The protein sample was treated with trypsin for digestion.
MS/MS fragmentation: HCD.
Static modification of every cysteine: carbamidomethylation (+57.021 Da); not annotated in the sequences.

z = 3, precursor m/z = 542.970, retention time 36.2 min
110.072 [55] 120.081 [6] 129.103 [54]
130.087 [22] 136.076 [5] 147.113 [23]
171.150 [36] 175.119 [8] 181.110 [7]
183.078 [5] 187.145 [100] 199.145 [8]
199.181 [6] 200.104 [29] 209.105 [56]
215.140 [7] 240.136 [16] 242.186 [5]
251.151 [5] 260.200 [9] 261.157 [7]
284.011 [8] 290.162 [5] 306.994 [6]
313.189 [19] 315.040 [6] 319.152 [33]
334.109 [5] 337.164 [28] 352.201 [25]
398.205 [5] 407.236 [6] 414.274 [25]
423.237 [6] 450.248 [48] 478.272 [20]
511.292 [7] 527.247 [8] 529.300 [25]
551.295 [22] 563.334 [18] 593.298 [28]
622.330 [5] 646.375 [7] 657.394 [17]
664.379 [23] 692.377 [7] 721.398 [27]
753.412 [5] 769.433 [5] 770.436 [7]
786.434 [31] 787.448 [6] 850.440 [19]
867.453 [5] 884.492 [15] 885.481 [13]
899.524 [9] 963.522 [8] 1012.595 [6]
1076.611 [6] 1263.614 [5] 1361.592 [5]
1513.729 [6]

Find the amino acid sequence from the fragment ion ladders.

The precursor appears at m/z 542.970 with charge 3+; its neutral mass is 1625.888 Da.

The y ladder begins at 19.018 (water plus a proton) and is read from the C-terminus:
y1 147.113: +128.095 = K
y2 260.200: +113.087 = L/I
y3 407.236: +147.036 = M(+15.99)
y4 478.272: +71.036 = A
y5 593.298: +115.026 = D
y6 721.398: +128.100 = K
y7 850.440: +129.042 = E
y8 963.522: +113.082 = L/I
y9 1076.611: +113.089 = L/I
From the last y ion to the whole peptide (MH+): 550.28 = unidentified residues

Beginning at a proton (1.007), read the b ions from the N-terminus:
b2 215.140: +214.133 = possibly L/I + T
b3 352.201: +137.061 = H
b4 423.237: +71.036 = A
b5 551.295: +128.058 = Q
b6 664.379: +113.084 = L/I

Combined: {214.133}HAQLLEKDAM[Oxidation]LK. These steps give only the mass of each gap. I and L are not distinguished.

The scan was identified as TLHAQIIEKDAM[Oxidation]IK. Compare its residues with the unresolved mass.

TL accounts for the 214.133 gap (calc. 214.132).
Peptide mass: 1625.881 Da (calculated).

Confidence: high
Fragment ions: {"imm. H": 110.072, "y1-H2O": 129.103, "y1-NH3": 130.087, "y1": 147.113, "a2": 187.145, "b2": 215.140, "y2-H2O": 242.186, "y2": 260.200, "int(AQI)": 313.189, "int(DAM[Oxidation])": 334.109, "int(HAQ)": 337.164, "b3": 352.201, "y3": 407.236, "y4-CH4SO": 414.274, "b4": 423.237, "int(LHAQ)": 450.248, "y4": 478.272, "y5-CH4SO": 529.300, "b5": 551.295, "y5": 593.298, "b6-H2O": 646.375, "y6-CH4SO": 657.394, "b6": 664.379, "y6": 721.398, "y7": 850.440, "y8-CH4SO": 899.524, "y8": 963.522, "y9": 1076.611}